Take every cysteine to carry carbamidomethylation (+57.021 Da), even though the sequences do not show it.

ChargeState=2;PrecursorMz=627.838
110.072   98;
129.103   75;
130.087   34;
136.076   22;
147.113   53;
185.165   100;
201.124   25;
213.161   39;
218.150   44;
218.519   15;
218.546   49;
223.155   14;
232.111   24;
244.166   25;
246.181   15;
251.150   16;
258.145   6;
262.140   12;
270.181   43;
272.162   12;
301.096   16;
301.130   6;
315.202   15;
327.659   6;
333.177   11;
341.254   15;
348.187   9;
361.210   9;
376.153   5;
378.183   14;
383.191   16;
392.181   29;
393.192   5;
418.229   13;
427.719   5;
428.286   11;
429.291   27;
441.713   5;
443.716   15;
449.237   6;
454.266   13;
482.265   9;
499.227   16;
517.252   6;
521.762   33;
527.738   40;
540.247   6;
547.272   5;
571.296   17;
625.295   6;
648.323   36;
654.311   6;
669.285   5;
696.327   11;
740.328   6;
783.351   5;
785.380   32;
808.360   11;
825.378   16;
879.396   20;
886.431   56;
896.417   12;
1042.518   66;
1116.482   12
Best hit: LVGVTHTEAEAK (prob. 99%)
Formula: C54H91N15O19 | Share of listed intensity explained: 57% | Source protein: Cytochrome c1, heme protein, mitochondrial (Cyt-c1, Q9VRL0) | Position in protein: 116-127 | Taxon: Drosophila melanogaster | Neutral mass: 1253.661 Da | Residues whose order the peaks leave open: A9-E10
Fragment assignments: immonium H at 110.072 | y1-H2O at 129.103 | y1-NH3 at 130.087 | y1 at 147.113 | a2 at 185.165 | y2-NH3 at 201.124 | b2 at 213.161 | y2 at 218.150 | int GVT at 258.145 | b3 at 270.181 | y7^2+ at 393.192 | y4 at 418.229 | y8^2+ at 443.716 | y10^2+ at 521.762 | y5 at 547.272 | y11^2+ at 571.296 | y6 at 648.323 | y7 at 785.380 | y8 at 886.431 | y10 at 1042.518

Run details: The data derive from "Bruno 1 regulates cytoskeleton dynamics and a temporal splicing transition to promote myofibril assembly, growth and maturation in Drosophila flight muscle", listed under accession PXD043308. Source organism: Drosophila melanogaster. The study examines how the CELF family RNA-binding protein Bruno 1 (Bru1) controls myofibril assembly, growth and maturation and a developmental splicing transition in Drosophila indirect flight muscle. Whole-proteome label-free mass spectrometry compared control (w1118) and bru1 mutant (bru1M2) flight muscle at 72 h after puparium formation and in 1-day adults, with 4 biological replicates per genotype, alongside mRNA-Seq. The peptides result from digestion with trypsin. The instrument was Q Exactive HF, and the fragmentation method was HCD.